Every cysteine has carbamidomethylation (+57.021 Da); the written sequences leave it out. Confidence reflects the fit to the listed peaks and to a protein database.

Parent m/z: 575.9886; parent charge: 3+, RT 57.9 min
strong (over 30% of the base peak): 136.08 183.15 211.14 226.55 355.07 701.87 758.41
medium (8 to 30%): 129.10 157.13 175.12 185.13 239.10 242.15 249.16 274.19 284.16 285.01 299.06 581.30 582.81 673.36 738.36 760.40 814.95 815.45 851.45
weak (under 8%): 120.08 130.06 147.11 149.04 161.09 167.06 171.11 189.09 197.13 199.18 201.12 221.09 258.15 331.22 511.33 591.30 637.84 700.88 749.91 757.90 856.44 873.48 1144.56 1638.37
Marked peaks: {"157.13": "int AL-CO", "171.11": "int IG", "175.12": "y1", "183.15": "a2", "185.13": "int AL", "201.12": "int LS", "211.14": "b2", "242.15": "int IGA", "258.15": "int LSG", "331.22": "y2", "581.30": "y10 2+", "637.84": "y11 2+", "673.36": "y12 2+", "701.87": "y13 2+", "758.41": "y14 2+", "814.95": "y15 2+", "815.45": "y15 2+ isotope", "1144.56": "y10-NH3"}
Putative peptide: PIIGALSGVSIEEERR
Probability correct: 99%
Alternative assignments: -
PTMs: none | Elemental formula: C74H128N22O25 | Monoisotopic mass: 1724.9421 Da | Bonds covered: 8 of 15 | Precursor neutral mass: 1724.944 Da | Order taken from the database: S7-E14

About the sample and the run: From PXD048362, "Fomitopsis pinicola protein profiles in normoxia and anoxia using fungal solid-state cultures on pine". In terms of species, the sample is from Fomitopsis pinicola. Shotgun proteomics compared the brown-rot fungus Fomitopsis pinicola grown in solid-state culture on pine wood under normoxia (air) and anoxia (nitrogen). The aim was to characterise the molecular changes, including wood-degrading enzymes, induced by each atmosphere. The proteins underwent trypsin digestion. Acquisition was done on Orbitrap Exploris 480.